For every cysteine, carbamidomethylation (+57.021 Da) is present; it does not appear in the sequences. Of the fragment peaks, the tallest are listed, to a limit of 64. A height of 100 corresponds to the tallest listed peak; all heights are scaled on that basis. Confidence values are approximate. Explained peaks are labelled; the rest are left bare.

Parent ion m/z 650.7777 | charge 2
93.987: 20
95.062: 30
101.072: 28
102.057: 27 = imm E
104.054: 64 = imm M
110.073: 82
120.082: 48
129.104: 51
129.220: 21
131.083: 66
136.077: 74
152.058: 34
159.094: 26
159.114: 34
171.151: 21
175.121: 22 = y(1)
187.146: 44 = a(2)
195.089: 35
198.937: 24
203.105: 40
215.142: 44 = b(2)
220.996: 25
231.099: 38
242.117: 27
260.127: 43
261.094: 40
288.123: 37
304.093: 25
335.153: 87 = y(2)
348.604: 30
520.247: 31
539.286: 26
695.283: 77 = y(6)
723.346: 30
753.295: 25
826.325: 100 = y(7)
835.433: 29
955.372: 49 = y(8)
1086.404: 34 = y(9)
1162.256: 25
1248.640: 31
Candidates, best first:
  LTMEMGSTDCR: 99%
Modified residues: only the fixed ones
Formula: C49H85N15O20S3
Calculated mass: 1299.5257 Da
Intensity explained: 33%
Bond coverage: 6 of 10
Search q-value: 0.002
Protein: Cystatin-M (CST6, Q15828)
Residues: 89-99
Organism: Homo sapiens
Specificity: one end was not made by the enzyme
Order taken from the database: L1-T2, G6-D9

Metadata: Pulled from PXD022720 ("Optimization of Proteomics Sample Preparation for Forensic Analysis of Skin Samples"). Source organism: Homo sapiens. The study optimizes protein extraction and tryptic digestion of pooled human epidermal skin for forensic proteomics. Conditions compare surfactants (RapiGest vs ProteaseMAX, at two concentrations), digestion time (3 vs 16 hours) and digestion temperature (37 vs 50 °C). Conditions of this sample: material: epidermal skin (pooled from donors); extract: ProteaseMAX surfactant; time: 16 h trypsin digestion; digestion temperature: 37 °C. Enzymatic digestion was performed using trypsin. The peptides were measured on Q Exactive.